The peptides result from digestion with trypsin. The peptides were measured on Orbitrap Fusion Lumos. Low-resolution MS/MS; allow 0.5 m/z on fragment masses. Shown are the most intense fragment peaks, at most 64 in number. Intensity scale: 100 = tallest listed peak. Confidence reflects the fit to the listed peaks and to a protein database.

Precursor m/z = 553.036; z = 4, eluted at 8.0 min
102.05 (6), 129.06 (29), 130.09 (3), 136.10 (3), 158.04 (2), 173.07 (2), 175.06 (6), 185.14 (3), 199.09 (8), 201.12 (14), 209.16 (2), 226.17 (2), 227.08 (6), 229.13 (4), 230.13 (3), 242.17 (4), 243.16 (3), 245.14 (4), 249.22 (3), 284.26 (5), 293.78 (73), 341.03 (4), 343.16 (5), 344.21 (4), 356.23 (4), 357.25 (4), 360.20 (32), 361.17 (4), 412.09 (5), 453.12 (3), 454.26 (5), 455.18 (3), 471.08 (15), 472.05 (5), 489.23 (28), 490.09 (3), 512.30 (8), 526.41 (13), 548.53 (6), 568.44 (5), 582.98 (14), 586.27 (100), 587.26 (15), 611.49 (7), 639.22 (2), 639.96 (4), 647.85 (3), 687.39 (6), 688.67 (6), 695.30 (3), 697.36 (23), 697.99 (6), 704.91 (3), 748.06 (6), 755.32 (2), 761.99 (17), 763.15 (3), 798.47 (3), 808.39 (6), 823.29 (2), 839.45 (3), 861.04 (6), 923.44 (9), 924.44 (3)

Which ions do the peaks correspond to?
y1 +R: 175.06
y3 +GQ: 360.20
y4 +E: 489.23
y4 2+: 245.14
y5 +P: 586.27
y5 2+: 293.78
y6 +T: 687.39
b2 +DL: 229.13
b3 +K: 357.25
b7: 839.45
b9 2+ +VL: 526.41
b10 2+ +I: 582.98
b12 2+ +GG: 639.96
b13 2+ +D: 697.36
b14 2+ +E: 761.99
y1-NH3: 158.04
y3-NH3: 343.16
a2: 201.12
b4 or y4-H2O: 471.08
y3 isotope: 361.17
y4 isotope: 490.09
y5 isotope: 587.26

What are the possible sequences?
1. DLKNPDRVLIGGDETPEGQR [99%]

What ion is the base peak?
Peak m/z 586.27 -> y5: the last 5 residues (PEGQR), charge 1+.

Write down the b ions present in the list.
b2, b3, b7, b9, b10, b12, b13 and b14.

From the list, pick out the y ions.
y1, y3, y4, y5 and y6.

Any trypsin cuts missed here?
The sequence shows 2: after K3 and R7.